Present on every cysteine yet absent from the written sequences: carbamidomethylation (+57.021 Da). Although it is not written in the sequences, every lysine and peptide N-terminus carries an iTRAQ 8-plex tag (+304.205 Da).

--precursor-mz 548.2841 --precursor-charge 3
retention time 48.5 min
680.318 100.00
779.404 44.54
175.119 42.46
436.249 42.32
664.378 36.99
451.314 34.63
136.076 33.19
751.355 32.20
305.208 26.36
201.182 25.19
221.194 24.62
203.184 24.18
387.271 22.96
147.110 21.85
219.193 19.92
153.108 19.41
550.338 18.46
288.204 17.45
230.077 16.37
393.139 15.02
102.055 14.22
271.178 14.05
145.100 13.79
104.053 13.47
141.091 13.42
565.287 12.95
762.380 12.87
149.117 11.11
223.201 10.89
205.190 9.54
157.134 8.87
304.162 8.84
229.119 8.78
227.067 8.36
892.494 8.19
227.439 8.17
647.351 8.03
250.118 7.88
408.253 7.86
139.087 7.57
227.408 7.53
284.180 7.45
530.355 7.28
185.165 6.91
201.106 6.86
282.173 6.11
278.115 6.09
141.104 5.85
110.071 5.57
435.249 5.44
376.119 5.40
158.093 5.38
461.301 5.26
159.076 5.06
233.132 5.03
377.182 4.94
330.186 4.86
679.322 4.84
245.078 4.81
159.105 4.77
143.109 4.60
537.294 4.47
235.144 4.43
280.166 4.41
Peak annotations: 175.119 = y1; 288.204 = y2; 387.271 = y3; 550.338 = y4; 664.378 = y5; 779.404 = y6; 892.494 = y7; 436.249 = b1; 565.287 = b2; 680.318 = b3; 751.355 = b4; 158.093 = y1-NH3; 271.178 = y2-NH3; 647.351 = y5-NH3; 762.380 = y6-NH3; 408.253 = a1; 537.294 = a2; 227.067 = internal ED-H2O; 229.119 = internal LD; 230.077 = internal DN; 245.078 = internal ED; 250.118 = internal NY-CO; 278.115 = internal NY; 377.182 = internal NYV; 393.139 = internal DNY; 102.055 = immonium E; 104.053 = immonium M; 136.076 = immonium Y
Peptide candidates:
  MEDALDNYVIR (0.99)
Modified residues: only the fixed ones
Chemical formula: C64[13C]7H115N18[15N]O23S
Matched intensity: 59%
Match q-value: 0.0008

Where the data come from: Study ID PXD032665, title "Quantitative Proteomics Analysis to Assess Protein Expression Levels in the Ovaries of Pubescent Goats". The biological source of the sample is Capra hircus. Conditions of this sample: strain: Anhui white goat; material: ovary; itraq mix: prepubertal and pubertal ovaries. Protein cleavage by trypsin. Tandem mass spectra were obtained on Q Exactive HF.